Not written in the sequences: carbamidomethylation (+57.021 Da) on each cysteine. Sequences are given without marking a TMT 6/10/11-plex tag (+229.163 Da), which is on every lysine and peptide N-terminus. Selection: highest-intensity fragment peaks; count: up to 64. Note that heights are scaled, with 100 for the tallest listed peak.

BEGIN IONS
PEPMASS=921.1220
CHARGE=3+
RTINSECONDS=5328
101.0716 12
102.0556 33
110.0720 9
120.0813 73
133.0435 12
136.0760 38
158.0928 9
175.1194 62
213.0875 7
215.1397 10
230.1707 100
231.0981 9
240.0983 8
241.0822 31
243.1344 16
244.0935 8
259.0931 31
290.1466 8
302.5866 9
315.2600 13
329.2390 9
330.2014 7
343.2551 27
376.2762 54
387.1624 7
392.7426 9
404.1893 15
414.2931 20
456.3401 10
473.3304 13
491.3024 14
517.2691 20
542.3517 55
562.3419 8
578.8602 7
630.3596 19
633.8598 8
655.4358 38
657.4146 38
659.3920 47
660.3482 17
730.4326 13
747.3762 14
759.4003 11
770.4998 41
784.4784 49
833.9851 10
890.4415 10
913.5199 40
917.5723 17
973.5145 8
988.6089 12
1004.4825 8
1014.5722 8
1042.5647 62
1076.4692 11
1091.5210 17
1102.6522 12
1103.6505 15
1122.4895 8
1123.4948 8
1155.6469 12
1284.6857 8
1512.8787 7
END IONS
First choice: IAQLEEELEEEQSNMELLNDR
Match confidence: 0.99
Chemical formula: C112[13C]4H190N29[15N]O45S
Precursor error: +4.2 ppm
Backbone bonds with an ion: 18 of 20
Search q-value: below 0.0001
Source protein: Myosin-10 (Myh10, Q61879)
Position in protein: 1738-1758
Taxon: Mus musculus
Observed mass: 2760.344 Da
Residues the ladder does not order: E10-Q12
Peak labels:
m/z 175.1194: y1
m/z 290.1466: y2
m/z 404.1893: y3
m/z 517.2691: y4
m/z 630.3596: y5
m/z 759.4003: y6
m/z 890.4415: y7
m/z 1004.4825: y8
m/z 1091.5210: y9
m/z 343.2551: b1
m/z 414.2931: b2
m/z 542.3517: b3
m/z 655.4358: b4
m/z 784.4784: b5
m/z 913.5199: b6
m/z 1042.5647: b7
m/z 1155.6469: b8
m/z 1284.6857: b9
m/z 158.0928: y1-NH3
m/z 387.1624: y3-NH3
m/z 315.2600: a1
m/z 1014.5722: a7
m/z 101.0716: immonium Q
m/z 102.0556: immonium E
m/z 230.1707: tag ion

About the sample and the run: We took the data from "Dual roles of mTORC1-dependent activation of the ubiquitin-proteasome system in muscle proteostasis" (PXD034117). Sample: Mus musculus. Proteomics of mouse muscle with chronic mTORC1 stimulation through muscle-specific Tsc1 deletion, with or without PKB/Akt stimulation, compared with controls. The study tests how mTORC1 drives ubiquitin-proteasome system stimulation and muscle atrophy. Sample conditions: material: skeletal muscle. Cleaved with trypsin. Spectra were acquired on Q Exactive HF.